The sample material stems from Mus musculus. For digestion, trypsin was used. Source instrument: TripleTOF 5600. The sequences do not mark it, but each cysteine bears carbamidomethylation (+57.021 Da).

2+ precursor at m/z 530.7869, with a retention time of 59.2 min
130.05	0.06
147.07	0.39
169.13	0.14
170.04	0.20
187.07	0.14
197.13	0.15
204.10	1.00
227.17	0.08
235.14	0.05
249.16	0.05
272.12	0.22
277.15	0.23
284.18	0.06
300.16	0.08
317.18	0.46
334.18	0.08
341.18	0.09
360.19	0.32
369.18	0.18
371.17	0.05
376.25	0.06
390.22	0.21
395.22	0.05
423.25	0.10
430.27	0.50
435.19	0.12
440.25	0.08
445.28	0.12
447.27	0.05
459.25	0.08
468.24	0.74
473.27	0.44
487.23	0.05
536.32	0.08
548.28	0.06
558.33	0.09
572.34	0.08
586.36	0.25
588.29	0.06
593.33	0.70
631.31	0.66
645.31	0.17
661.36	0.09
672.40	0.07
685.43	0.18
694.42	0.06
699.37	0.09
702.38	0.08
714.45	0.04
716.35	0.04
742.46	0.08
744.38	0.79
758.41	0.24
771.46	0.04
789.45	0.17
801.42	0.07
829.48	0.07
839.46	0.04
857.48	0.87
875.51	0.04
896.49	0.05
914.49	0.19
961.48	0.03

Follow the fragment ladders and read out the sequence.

The precursor ion at m/z 530.7869 carries charge 2+, so its neutral mass is 1059.559 Da.

Starting from water plus a proton (19.018), the y series reads from the C-terminus:
y1 147.07: +128.05 = Q
y2 204.10: +57.03 = G
y3 317.18: +113.08 = L/I
y4 430.27: +113.09 = L/I
y5 593.33: +163.06 = Y
y7 789.45: +196.12 = a gap consistent with P + V
How far from the last y ion to MH+? 271.12 = a gap consistent with D + R

b series, reading in from the N-terminus, initial value a proton (1.007):
b(n) 272.12: +271.11 = a gap consistent with D + R
b(n) 369.18: +97.06 = P
b(n) 468.24: +99.06 = V
b(n) 631.31: +163.07 = Y
b(n) 744.38: +113.07 = L/I
b(n) 857.48: +113.10 = L/I
b(n) 914.49: +57.01 = G
Mass difference, last b ion to MH+ minus H2O: 128.07 = Q

From these steps alone: <gap 271.11>PVYLLGQ. L stands for leucine or isoleucine, which have the same mass.

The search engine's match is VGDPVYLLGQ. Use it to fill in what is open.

271.11: VGD, 271.117 by calculation
The peptide's calculated mass is 1059.560 Da.

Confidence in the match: 0.99
Assignments: y1+ 147.07 | internal PV 197.13 | y2+ 204.10 | internal LL 227.17 | b3+ 272.12 | y3-NH3+ 300.16 | y3+ 317.18 | a4+ 341.18 | internal PVY 360.19 | b4+ 369.18 | y4+ 430.27 | b5+ 468.24 | internal PVYLL 586.36 | y5+ 593.33 | b6+ 631.31 | b7+ 744.38 | y7+ 789.45 | a8+ 829.48 | b8-H2O+ 839.46 | b8+ 857.48 | b9-H2O+ 896.49 | b9+ 914.49